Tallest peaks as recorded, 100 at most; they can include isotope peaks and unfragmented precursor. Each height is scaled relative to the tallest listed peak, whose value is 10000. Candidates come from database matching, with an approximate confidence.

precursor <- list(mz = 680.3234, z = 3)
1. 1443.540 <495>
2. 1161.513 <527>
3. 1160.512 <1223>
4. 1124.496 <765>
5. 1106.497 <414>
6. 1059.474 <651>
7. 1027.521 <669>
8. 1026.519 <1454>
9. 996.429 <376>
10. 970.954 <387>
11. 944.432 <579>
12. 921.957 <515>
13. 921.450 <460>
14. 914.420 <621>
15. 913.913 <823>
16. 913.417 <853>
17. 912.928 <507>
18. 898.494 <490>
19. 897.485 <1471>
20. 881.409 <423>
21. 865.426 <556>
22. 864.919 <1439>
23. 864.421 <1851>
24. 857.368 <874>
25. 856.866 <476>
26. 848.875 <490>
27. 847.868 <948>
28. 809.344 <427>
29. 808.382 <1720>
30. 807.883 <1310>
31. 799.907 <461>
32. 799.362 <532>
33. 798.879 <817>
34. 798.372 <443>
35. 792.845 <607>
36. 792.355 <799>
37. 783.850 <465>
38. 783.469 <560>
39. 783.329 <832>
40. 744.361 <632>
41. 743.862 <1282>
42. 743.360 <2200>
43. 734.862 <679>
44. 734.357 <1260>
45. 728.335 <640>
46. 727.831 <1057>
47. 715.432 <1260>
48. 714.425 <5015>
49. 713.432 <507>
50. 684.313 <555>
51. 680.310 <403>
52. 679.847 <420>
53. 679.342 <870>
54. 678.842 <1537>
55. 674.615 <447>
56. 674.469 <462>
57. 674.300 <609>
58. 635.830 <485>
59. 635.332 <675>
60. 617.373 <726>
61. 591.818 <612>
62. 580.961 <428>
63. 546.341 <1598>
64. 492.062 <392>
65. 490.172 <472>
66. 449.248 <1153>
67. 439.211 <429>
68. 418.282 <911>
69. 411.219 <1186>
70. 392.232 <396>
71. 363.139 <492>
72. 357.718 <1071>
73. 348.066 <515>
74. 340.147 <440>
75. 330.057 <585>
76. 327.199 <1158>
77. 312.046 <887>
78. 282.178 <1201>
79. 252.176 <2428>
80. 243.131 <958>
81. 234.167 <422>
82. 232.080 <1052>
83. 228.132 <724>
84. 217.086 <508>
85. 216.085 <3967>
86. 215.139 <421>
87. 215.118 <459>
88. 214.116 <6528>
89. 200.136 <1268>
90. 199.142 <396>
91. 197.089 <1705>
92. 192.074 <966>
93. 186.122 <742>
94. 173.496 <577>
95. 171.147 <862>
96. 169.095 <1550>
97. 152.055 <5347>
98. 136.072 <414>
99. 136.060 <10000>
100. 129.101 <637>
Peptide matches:
1. VNLEESSGVENS(+79.97)PAGAR(+10.01)PK(+8.01) - 99%
PTMs: phosphorylation on S12, a heavy SILAC label on R17 and a heavy SILAC label on K19 | Monoisotopic mass: 2037.9487 Da | Precursor error: -0.2 ppm | Bonds covered: 12 of 18 | Measured neutral mass: 2037.948 Da | Order not shown by the fragments: V1-N2, S7-V9, E10-N11, G15-A16, P18-K19
Fragment matches: 214.116: b2, 714.425: y7, 252.176: y2, 743.360: y15-H3PO4 2+, 808.382: y16-H3PO4 2+ isotope, 197.089: b2-NH3, 546.341: y5, 169.095: int PA, 897.485: y9-H3PO4, 1026.519: y10-H3PO4, 807.883: y16-H3PO4 2+, 743.862: y15-H3PO4 2+ isotope, 200.136: int NL-CO, 715.432: y7 isotope, 327.199: b3, 449.248: y9-H3PO4 2+, 357.718: y7 2+, 727.831: y14 2+, 243.131: int LE, 847.868: y16-H2O 2+, 418.282: y3, 857.368: y16 2+ isotope, 913.417: y17 2+, 913.913: y17 2+ isotope, 792.355: y15 2+, 1124.496: y10, 186.122: a2, 617.373: y6, 228.132: int NL, 635.332: y13-H3PO4 2+, 1027.521: y10-H3PO4 isotope, 728.335: y14 2+ isotope, 744.361: y15-H3PO4 2+ 2nd isotope, 914.420: y17 2+ 2nd isotope, 591.818: y12-H3PO4 2+, 674.300: prec-H2O 3+, 792.845: y15 2+ isotope, 684.313: y13 2+, 921.957: y18-H3PO4 2+ isotope, 898.494: y9-H3PO4 isotope, 635.830: y13-H3PO4 2+ isotope, 856.866: y16 2+, 783.850: y15-NH3 2+, 921.450: y18-H3PO4 2+, 215.118: b2 isotope, 439.211: b4-NH3, 881.409: y8, 234.167: y2-H2O, 215.139: int LE-CO, 1106.497: y10-H2O, 680.310: prec 3+, 392.232: y8-H3PO4 2+

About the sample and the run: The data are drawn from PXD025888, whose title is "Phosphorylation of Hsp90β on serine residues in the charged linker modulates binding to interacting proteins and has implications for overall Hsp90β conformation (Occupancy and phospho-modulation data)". Source organism: Homo sapiens. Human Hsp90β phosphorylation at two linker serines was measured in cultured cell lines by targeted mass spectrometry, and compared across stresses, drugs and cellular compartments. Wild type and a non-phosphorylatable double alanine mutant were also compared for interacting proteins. What were the spectra measured on? Orbitrap Fusion.